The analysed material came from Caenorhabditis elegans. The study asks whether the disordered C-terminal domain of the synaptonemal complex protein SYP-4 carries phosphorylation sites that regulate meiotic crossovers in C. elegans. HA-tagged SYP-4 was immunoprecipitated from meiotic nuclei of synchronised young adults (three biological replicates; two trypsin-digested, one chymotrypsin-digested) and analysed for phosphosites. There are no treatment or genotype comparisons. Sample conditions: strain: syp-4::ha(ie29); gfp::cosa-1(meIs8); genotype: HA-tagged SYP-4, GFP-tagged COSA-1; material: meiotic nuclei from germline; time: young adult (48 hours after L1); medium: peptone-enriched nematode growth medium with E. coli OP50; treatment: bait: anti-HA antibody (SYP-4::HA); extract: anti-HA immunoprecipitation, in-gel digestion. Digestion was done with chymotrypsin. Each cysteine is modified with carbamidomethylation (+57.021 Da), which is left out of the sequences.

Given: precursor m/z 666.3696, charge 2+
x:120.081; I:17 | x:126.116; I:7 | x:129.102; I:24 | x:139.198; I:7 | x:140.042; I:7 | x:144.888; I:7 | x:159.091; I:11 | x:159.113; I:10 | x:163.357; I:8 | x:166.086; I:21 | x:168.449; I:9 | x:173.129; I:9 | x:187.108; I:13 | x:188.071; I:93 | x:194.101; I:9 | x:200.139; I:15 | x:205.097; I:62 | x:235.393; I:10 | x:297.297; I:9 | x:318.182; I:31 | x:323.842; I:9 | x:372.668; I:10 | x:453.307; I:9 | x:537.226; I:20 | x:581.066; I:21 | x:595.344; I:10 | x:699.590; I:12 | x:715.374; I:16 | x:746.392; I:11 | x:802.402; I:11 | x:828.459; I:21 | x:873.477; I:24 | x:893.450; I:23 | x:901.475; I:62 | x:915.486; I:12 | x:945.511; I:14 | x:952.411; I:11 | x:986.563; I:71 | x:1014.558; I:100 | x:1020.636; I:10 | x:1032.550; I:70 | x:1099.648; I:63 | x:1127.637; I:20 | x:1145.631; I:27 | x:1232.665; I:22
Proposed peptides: {"VSISGDRSVILW": "99%"}
Molecular formula: C60H98N16O18 | Theoretical neutral mass: 1330.7245 Da | Matched intensity: 59% | Bonds covered: 9 of 11 | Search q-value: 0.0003 | Protein match: WD_REPEATS_REGION domain-containing protein (CELE_F46C5.9, G5EFD7) | Protein's organism: Caenorhabditis elegans | Precursor neutral mass: 1330.725 Da
Identified fragments:
ion	m/z
y1	205.10
y2	318.18
y8	945.51
y9	1032.55
y10	1145.63
y11	1232.67
b2	187.11
b7	715.37
b8	802.40
b9	901.48
b10	1014.56
b11	1127.64
a2	159.11
a9	873.48
a10	986.56
a11	1099.65
Imm-W	159.09